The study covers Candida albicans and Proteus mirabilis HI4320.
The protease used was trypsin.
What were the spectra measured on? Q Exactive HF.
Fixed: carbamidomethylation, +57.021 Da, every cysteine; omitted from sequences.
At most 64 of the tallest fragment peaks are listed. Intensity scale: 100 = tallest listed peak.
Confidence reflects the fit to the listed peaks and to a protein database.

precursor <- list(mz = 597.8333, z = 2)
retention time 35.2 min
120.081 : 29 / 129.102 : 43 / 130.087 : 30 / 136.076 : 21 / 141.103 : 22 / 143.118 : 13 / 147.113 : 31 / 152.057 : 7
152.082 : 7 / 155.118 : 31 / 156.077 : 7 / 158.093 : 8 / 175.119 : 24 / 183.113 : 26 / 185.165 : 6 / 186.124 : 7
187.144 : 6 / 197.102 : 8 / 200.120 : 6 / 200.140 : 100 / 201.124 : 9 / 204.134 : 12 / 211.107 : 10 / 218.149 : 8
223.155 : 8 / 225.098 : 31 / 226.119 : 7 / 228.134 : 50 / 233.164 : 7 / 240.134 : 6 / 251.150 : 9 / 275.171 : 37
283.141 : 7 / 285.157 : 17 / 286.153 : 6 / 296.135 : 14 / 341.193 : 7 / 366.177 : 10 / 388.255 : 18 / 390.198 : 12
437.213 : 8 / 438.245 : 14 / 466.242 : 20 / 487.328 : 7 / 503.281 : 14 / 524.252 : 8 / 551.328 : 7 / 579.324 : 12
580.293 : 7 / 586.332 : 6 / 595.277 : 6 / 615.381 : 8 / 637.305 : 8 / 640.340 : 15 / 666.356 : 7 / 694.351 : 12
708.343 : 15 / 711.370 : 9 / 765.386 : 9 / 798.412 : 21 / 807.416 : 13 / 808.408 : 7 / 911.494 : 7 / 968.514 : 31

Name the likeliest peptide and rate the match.
HSGGAGIGAVLGAK (confidence 99%)

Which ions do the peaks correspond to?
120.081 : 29 n/a / 129.102 : 43 y1-H2O / 130.087 : 30 y1-NH3 / 136.076 : 21 n/a / 141.103 : 22 n/a / 143.118 : 13 n/a / 147.113 : 31 y1 / 152.057 : 7 n/a
152.082 : 7 n/a / 155.118 : 31 n/a / 156.077 : 7 n/a / 158.093 : 8 n/a / 175.119 : 24 n/a / 183.113 : 26 n/a / 185.165 : 6 n/a / 186.124 : 7 n/a
187.144 : 6 n/a / 197.102 : 8 a2 / 200.120 : 6 n/a / 200.140 : 100 y2-H2O / 201.124 : 9 y2-NH3 / 204.134 : 12 n/a / 211.107 : 10 n/a / 218.149 : 8 y2
223.155 : 8 n/a / 225.098 : 31 b2 / 226.119 : 7 n/a / 228.134 : 50 internal GIG / 233.164 : 7 n/a / 240.134 : 6 n/a / 251.150 : 9 n/a / 275.171 : 37 y3
283.141 : 7 n/a / 285.157 : 17 n/a / 286.153 : 6 n/a / 296.135 : 14 n/a / 341.193 : 7 n/a / 366.177 : 10 n/a / 388.255 : 18 y4 / 390.198 : 12 n/a
437.213 : 8 n/a / 438.245 : 14 n/a / 466.242 : 20 n/a / 487.328 : 7 y5 / 503.281 : 14 n/a / 524.252 : 8 n/a / 551.328 : 7 n/a / 579.324 : 12 n/a
580.293 : 7 n/a / 586.332 : 6 n/a / 595.277 : 6 n/a / 615.381 : 8 y7 / 637.305 : 8 b8 / 640.340 : 15 n/a / 666.356 : 7 n/a / 694.351 : 12 n/a
708.343 : 15 b9 / 711.370 : 9 n/a / 765.386 : 9 n/a / 798.412 : 21 n/a / 807.416 : 13 b10 / 808.408 : 7 n/a / 911.494 : 7 n/a / 968.514 : 31 n/a